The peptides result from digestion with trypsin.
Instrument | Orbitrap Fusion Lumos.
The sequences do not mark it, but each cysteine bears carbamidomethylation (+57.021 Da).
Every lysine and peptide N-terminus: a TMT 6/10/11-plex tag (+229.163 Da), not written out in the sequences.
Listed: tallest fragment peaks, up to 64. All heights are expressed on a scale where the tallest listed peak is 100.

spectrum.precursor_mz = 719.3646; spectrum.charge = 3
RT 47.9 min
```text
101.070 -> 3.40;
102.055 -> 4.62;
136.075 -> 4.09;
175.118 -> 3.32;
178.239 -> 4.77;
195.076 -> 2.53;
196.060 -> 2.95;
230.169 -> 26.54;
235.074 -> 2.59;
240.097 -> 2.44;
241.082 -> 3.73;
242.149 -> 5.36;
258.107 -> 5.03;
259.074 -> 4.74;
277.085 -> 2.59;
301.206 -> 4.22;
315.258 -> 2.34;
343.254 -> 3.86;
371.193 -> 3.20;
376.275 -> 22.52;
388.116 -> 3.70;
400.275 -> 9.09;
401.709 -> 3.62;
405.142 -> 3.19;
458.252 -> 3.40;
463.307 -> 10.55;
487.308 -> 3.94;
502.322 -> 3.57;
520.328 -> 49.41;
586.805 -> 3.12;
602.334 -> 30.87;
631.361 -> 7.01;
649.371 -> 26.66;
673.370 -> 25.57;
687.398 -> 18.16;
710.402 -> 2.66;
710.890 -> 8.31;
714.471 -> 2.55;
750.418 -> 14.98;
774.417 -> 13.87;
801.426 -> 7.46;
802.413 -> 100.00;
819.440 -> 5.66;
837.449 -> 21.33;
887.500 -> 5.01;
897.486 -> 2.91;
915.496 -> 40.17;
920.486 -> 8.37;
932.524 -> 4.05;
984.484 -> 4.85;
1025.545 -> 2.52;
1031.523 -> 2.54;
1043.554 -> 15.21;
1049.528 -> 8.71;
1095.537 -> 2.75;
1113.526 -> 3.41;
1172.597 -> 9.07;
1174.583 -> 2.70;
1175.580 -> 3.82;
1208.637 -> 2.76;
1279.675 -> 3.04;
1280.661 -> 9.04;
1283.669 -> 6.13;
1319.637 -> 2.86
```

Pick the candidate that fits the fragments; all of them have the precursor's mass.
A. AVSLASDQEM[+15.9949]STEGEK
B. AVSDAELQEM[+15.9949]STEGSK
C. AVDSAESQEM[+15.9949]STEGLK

(B)

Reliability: high
Labelled peaks:
376.275: y1
463.307: y2
520.328: y3
649.371: y4
750.418: y5
837.449: y6
984.484: y7
1113.526: y8
301.206: b1
400.275: b2
487.308: b3
602.334: b4
673.370: b5
802.413: b6
915.496: b7
1043.554: b8
1172.597: b9
1319.637: b10
502.322: y3-H2O
631.361: y4-H2O
819.440: y6-H2O
920.486: y7-CH4SO
1049.528: y8-CH4SO
897.486: b7-H2O
1025.545: b8-H2O
774.417: a6
887.500: a7
235.074: int M[+15.9949]S
240.097: int QE-H2O
242.149: int LQ
258.107: int QE
259.074: int EM[+15.9949]-H2O
277.085: int EM[+15.9949]
371.193: int ELQ
405.142: int QEM[+15.9949]
101.070: imm. Q
102.055: imm. E
230.169: whole tag